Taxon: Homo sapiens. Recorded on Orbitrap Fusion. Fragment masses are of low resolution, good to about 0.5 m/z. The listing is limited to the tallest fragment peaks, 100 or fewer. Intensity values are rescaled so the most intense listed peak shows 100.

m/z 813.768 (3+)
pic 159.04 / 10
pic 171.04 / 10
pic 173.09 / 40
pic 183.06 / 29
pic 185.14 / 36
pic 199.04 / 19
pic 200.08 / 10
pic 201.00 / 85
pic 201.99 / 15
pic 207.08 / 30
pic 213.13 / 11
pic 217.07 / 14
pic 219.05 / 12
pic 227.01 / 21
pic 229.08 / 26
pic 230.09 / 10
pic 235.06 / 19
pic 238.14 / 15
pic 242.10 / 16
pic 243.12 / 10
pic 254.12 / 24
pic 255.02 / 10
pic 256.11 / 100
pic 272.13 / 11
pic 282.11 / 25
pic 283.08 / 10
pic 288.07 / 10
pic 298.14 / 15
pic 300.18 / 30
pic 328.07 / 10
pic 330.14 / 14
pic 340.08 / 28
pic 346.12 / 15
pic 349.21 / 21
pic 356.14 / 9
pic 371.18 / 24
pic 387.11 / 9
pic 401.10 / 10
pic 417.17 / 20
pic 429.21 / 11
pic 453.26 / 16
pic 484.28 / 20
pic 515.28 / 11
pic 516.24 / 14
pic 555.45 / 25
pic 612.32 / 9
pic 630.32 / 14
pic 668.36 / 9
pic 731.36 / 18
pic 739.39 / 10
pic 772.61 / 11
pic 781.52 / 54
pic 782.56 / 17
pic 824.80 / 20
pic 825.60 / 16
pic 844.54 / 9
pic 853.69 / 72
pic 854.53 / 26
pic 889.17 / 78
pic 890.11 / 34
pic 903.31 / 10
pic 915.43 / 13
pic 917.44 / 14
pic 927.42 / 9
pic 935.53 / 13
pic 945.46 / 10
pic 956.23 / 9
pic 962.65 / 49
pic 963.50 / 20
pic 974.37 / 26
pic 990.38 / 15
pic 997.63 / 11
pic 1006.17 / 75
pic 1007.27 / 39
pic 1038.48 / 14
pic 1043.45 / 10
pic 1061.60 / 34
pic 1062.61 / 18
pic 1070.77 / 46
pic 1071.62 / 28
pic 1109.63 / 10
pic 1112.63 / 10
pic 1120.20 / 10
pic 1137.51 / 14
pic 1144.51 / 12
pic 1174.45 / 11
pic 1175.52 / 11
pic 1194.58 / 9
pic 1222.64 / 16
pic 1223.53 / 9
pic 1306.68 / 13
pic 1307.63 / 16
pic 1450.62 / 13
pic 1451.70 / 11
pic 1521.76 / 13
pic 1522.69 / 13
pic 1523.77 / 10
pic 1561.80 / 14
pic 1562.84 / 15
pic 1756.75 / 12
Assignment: EAVESFAGSPLSYR(+10)PVAIALDTK(+8) (99%)
Modified residues: a heavy SILAC label on R14 and a heavy SILAC label on K23
Matched intensity: 46%
Organism: Homo sapiens
Residues whose order the peaks leave open: E1-A2, G8-S9, P10-S12, Y13-R14, P15-V16, T22-K23
What each peak is: 256.11 -> y2 | 201.00 -> b2 | 889.17 -> y17²⁺ | 1006.17 -> y19²⁺ | 853.69 -> y16²⁺ | 781.52 -> y14²⁺ | 962.65 -> y18²⁺ | 1070.77 -> y20²⁺ | 173.09 -> a2 | 1061.60 -> y20-H2O²⁺ | 300.18 -> b3 | 183.06 -> b2-H2O | 555.45 -> y5 | 282.11 -> b3-H2O | 371.18 -> y3 | 484.28 -> y4 | 238.14 -> y2-H2O | 1562.84 -> y14+i | 917.44 -> y9-H2O | 1561.80 -> y14 | 516.24 -> b5 | 935.53 -> y9 | 272.13 -> a3 | 1175.52 -> b12 | 429.21 -> b4 | 1120.20 -> y21²⁺ | 739.39 -> y7 | 668.36 -> y6